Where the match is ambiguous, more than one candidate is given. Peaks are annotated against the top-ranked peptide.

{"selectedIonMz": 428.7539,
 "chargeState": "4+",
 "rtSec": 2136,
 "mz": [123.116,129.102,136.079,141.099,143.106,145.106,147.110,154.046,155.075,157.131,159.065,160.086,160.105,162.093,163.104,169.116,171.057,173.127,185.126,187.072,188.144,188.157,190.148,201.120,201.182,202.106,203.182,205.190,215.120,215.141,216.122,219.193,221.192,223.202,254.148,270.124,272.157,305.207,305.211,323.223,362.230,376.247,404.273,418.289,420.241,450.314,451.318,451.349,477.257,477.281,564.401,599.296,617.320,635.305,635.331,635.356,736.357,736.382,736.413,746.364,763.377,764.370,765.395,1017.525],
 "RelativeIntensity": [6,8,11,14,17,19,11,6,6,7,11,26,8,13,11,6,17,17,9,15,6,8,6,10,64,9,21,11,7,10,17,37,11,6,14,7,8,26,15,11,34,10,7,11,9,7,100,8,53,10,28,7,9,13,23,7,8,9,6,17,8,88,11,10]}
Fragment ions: tag ion = 305.211, b1 = 362.230, y1 = 451.318, b2 = 477.257, y2 = 564.401, b4-H2O = 617.320, b4 = 635.331, a5 = 736.382, b5-H2O = 746.364, b5 = 764.370, b8-H2O = 1017.525
Top candidate: (+304.21)-GDTGEIASLLK(+304.21)
Match confidence: 0.99
Formula: C61[13C]14H130N18[15N]2O24
Monoisotopic mass: 1710.9977 Da
Precursor error: -6.5 ppm
Matched intensity: 37%
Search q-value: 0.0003
Protein match: NGFI-A-binding protein 2 (Nab2, Q61127)
Neutral mass: 1710.986 Da
Stretches of unproven order: T3-G4, I6-L9

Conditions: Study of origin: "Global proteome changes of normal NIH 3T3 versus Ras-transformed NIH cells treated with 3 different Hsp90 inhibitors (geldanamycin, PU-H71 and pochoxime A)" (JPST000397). The sample is from Mus musculus. Sample details: material: cultured fibroblast cells; time: 24 h treatment; medium: DMEM with 10% fetal bovine serum; mixed in run: normal NIH-3T3 and Ras-transformed NIH-3T3 cells treated with vehicle (DMSO), geldanamycin, PU-H71 or pochoxime A. The digestion used trypsin. Instrument: TripleTOF 5600.